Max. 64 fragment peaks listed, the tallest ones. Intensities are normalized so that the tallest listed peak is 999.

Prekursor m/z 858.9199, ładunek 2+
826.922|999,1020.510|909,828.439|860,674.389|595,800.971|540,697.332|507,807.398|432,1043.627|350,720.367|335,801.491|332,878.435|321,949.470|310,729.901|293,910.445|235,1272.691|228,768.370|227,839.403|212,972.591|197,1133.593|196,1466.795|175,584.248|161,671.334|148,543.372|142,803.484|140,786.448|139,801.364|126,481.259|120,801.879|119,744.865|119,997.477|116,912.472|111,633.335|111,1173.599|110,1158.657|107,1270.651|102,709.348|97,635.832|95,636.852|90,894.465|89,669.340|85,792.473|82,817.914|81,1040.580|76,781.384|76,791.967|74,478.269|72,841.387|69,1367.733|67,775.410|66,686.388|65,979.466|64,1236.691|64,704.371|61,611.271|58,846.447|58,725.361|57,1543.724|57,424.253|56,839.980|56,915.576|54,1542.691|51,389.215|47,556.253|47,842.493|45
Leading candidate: N[Deamidated]LAM[Oxidation]HIAAASPAYVDR (confident)
Modified residues: deamidation on N1 and oxidation on M4
Formula: C74H117N21O24S
Theoretical neutral mass: 1715.8301 Da
Intensity explained: 49%
Bonds covered: 10 of 15
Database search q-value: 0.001
Stretches of unproven order: N1-L2, P11-Y13, V14-R16
Peaks accounted for: 389.22 (y3) | 556.25 (a5) | 584.25 (b5) | 633.34 (b6-CH4SO) | 635.83 (y12^2+) | 669.34 (a6) | 697.33 (b6) | 704.37 (b7-CH4SO) | 709.35 (y13^2+) | 720.37 (y6) | 744.87 (y14^2+) | 768.37 (b7) | 775.41 (b8-CH4SO) | 807.40 (y7) | 826.92 (precursor-CH4SO^2+) | 839.40 (b8) | 846.45 (b9-CH4SO) | 878.44 (y8) | 910.45 (b9) | 949.47 (y9) | 979.47 (b10-H2O) | 997.48 (b10) | 1020.51 (y10) | 1133.59 (y11) | 1270.65 (y12)

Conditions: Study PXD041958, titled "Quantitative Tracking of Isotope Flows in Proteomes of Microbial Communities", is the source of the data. Chemoautotrophic acid mine drainage biofilms grown in laboratory bioreactors with (15NH4)2SO4 as nitrogen source; whole-cell protein extract digested and analysed by LC-MS/MS on an LTQ Orbitrap Velos with Orbitrap MS2. Sample details: organism: acid mine drainage microbial community; material: biofilm; time: time point 0; setting: laboratory bioreactor, 40 °C, aerobic. Protease for the digest: trypsin. MS instrument: LTQ Orbitrap Velos | fragmentation: CID.